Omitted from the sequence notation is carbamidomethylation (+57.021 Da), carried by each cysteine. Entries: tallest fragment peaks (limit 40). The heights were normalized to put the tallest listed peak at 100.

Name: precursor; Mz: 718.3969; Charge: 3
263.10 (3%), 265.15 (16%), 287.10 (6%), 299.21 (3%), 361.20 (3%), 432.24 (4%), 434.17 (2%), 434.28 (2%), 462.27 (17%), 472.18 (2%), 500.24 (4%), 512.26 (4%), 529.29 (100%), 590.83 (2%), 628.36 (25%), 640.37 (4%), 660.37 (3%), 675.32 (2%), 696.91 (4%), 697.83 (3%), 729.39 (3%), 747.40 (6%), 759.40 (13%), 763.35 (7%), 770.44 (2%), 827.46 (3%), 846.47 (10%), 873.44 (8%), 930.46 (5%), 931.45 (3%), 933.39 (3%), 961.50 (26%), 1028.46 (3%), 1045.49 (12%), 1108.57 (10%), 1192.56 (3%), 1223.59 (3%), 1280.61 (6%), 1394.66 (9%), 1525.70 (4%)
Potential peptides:
1. LDGTLNFLVVTPQGRPAAGAR	0.90
Mods: none
Molecular formula: C95H157N29O28
Bonds covered: 5 of 20
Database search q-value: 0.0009
From protein: Carboxypeptidase regulatory-like domain-containing protein (HNV28_22700, A0A7Y4IKZ4)
Protein positions: 143-163
Measured neutral mass: 2152.169 Da
Residues whose order the peaks leave open: L1-L5, V10-R21
Peak labels:
263.10 (3%) "n/a", 265.15 (16%) "n/a", 287.10 (6%) "n/a", 299.21 (3%) "n/a", 361.20 (3%) "n/a", 432.24 (4%) "n/a", 434.17 (2%) "n/a", 434.28 (2%) "n/a", 462.27 (17%) "n/a", 472.18 (2%) "n/a", 500.24 (4%) "n/a", 512.26 (4%) "n/a", 529.29 (100%) "n/a", 590.83 (2%) "y12(2+)", 628.36 (25%) "n/a", 640.37 (4%) "y13(2+)", 660.37 (3%) "n/a", 675.32 (2%) "n/a", 696.91 (4%) "y14(2+)", 697.83 (3%) "n/a", 729.39 (3%) "n/a", 747.40 (6%) "n/a", 759.40 (13%) "n/a", 763.35 (7%) "n/a", 770.44 (2%) "y15(2+)", 827.46 (3%) "y16(2+)", 846.47 (10%) "n/a", 873.44 (8%) "n/a", 930.46 (5%) "n/a", 931.45 (3%) "n/a", 933.39 (3%) "n/a", 961.50 (26%) "n/a", 1028.46 (3%) "n/a", 1045.49 (12%) "n/a", 1108.57 (10%) "n/a", 1192.56 (3%) "n/a", 1223.59 (3%) "n/a", 1280.61 (6%) "n/a", 1394.66 (9%) "n/a", 1525.70 (4%) "n/a"
Looks chimeric with: KGIYPTSVDFNGNMVPAWR, charge 3, m/z 718.03; its peaks: b3 = 299.21, y2 = 361.20, y3 = 432.24, b4 = 462.27, y4 = 529.29, y5 = 628.36, b6 = 660.37, b7 = 747.40, y6 = 759.40, b8 = 846.47, y7 = 873.44, y8 = 930.46, b9 = 961.50, b10 = 1108.57

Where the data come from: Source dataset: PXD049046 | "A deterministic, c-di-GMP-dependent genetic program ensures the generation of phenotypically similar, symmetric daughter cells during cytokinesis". Derived from Myxococcus xanthus. Conditions of this sample: material: cells; treatment: biotin 100 µM and cephalexin 35 µg/ml; time: 4 h; medium: 1% CTT liquid medium; extract: streptavidin enrichment of biotinylated proteins, on-bead tryptic digest. The enzyme used for digestion was trypsin. Run on Orbitrap Exploris 480, fragmented with HCD.